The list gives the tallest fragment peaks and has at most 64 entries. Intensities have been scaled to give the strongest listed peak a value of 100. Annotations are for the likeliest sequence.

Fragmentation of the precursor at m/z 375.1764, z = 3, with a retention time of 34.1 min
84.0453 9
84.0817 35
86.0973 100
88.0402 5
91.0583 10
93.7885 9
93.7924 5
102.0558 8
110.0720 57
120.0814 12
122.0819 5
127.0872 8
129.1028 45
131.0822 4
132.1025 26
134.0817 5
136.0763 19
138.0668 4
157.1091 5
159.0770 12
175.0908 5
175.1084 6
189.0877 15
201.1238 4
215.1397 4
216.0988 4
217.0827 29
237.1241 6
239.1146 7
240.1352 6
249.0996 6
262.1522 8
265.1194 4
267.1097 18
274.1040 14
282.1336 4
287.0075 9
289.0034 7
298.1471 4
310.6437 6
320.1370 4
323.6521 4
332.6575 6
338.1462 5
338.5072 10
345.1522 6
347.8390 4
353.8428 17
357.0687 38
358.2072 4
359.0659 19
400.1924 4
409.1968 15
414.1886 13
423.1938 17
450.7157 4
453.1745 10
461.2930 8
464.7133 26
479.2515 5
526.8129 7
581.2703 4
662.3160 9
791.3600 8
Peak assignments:
- y1, 132.1025
- b2, 267.1097
- b3, 338.1462
- b4, 453.1745
- b5, 581.2703
- b7(2+), 423.1938
- y2-64, 215.1397
- y4-64, 479.2515
- b2-18, 249.0996
- b3-18, 320.1370
- b5-18(2+), 282.1336
- b6-18(2+), 332.6575
- b7-18(2+), 414.1886
- a2, 239.1146
- precursor-64(3+), 353.8428
- immonium E-18, 84.0453
- immonium K-17, 84.0817
- immonium L/I, 86.0973
- immonium D, 88.0402
- immonium E, 102.0558
- immonium H, 110.0720
- immonium Y, 136.0763
Match: HEADKTYM(ox)L (very strong)
Calculated monoisotopic mass: 1122.5016 Da | Precursor error: +5.2 ppm | Share of listed intensity explained: 48% | Cleavages seen: 6 of 8 | Protein match: TIP41-like protein (TIPRL, O75663) | Position in protein: 203-211 | Organism: Homo sapiens | Residues the ladder does not order: H1-E2, T6-Y7

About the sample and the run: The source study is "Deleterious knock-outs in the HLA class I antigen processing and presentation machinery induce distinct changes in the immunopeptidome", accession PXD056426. Organism: Homo sapiens. Sample conditions: strain: HAP1; material: cultured cells; extract: HLA class I immunopeptides (W6/32 immunoprecipitation). Measurement was carried out with no protease digestion. Spectra from Q Exactive HF, fragmentation method HCD.